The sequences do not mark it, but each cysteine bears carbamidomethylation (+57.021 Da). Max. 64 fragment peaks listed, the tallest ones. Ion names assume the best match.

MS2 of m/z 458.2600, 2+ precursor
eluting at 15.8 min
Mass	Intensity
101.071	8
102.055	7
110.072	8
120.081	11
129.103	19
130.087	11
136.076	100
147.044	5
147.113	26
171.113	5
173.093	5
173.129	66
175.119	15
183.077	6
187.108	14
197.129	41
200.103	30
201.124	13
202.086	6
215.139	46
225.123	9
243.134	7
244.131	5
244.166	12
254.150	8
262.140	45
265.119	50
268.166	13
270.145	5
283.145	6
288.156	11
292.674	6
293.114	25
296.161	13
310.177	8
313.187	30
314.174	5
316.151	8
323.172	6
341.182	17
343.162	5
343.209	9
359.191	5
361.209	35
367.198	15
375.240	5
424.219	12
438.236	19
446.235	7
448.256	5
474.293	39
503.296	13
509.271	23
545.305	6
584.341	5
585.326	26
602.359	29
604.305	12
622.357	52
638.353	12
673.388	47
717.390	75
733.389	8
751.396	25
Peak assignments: imm(Q) 101.071, a1 102.055, y1-H2O 129.103, y1-NH3 130.087, y1 147.113, a2 215.139, b2-H2O 225.123, b2 243.134, y2-H2O 244.131, y2 262.140, y5-H2O 2+ 292.674, b3-H2O 296.161, int LAQ 313.187, b3 314.174, y3 361.209, b4-H2O 424.219, y4 474.293, y5-H2O 584.341, y5-NH3 585.326, y6 673.388, b7-H2O 751.396
Suggested sequence: ELAQIVDK
Confidence: probable
Mods: none
Matched intensity: 35%
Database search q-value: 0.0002
Order not fixed by the main ion series: E1-L2

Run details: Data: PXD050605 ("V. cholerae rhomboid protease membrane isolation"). Source organism: Vibrio cholerae O1 biovar El Tor str. N16961. Sample details: strain: N16961; material: membrane fraction; fraction: gel band 10. The digesting enzyme was trypsin. The data come from Orbitrap Fusion Lumos.